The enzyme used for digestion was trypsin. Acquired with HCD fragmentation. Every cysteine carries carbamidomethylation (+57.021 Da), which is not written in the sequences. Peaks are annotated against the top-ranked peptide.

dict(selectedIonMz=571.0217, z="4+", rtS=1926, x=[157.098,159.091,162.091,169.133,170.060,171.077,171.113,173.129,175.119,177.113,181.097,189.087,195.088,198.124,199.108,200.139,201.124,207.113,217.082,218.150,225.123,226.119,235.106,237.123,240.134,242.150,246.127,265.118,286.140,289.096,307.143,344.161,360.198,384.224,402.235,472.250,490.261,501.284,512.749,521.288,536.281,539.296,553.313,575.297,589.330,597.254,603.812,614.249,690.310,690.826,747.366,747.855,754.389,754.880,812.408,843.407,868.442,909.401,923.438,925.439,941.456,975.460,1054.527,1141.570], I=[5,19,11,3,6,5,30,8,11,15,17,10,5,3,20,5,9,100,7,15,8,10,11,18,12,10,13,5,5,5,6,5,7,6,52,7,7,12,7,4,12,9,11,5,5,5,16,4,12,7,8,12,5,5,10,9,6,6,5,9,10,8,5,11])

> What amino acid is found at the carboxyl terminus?
Lysine, i.e. K.

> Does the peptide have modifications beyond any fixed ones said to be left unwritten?
No modifications to list.

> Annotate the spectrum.
402.235 y4, 539.296 y5 +H, 812.408 y7 +CL, 941.456 y8 +E, 1054.527 y9 +L, 1141.570 y10 +S, 843.407 y14++, 975.460 y16++ +TY, 235.106 b2 +SF, 384.224 y4-H2O, 521.288 y5-H2O, 923.438 y8-H2O, 754.389 y13-H2O++, 754.880 y13-NH3++, 207.113 a2, 472.250 internal QQKS

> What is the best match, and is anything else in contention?
SFPTYCQQKSLECLHPGTK (confidence 0.99)

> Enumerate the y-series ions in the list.
y4, y5, y7, y8, y9, y10, y14 and y16.

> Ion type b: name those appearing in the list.
b2.

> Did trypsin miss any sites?
Missed after K9; count 1.